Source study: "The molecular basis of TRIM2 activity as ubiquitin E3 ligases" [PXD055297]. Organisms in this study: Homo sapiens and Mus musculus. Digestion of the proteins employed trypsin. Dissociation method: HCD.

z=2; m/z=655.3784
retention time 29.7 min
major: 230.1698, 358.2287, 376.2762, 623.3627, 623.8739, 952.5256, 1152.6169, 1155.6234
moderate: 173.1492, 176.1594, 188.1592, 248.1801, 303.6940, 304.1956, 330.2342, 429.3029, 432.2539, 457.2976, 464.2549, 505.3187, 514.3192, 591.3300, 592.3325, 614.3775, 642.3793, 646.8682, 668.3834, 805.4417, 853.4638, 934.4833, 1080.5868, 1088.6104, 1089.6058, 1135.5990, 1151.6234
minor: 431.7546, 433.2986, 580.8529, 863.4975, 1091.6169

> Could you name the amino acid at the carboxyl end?
Lysine, K.

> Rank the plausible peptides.
(tmt)-QVGQYEK(tmt) 0.99

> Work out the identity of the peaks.
intact tag (230.1698); b1+ (358.2287); y1+ (376.2762); y6+ (952.5256); y5+ (853.4638); a1+ (330.2342); b2+ (457.2976); b4+ (642.3793); parent-NH3++ (646.8682); y3+ (668.3834); y2+ (505.3187); b6+ (934.4833); a2+ (429.3029); b3+ (514.3192); b5+ (805.4417)

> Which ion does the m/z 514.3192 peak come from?
That's b3+ at m/z 514.3192, in other words the first 3 residues (QVG), charge 1+.

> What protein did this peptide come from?
480-kDa ankyrinG (Ank3, W6PPR4, Mus musculus), residues 3851 to 3857.

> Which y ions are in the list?
y1, y2, y3, y5 and y6.

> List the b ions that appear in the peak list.
b1, b2, b3, b4, b5 and b6.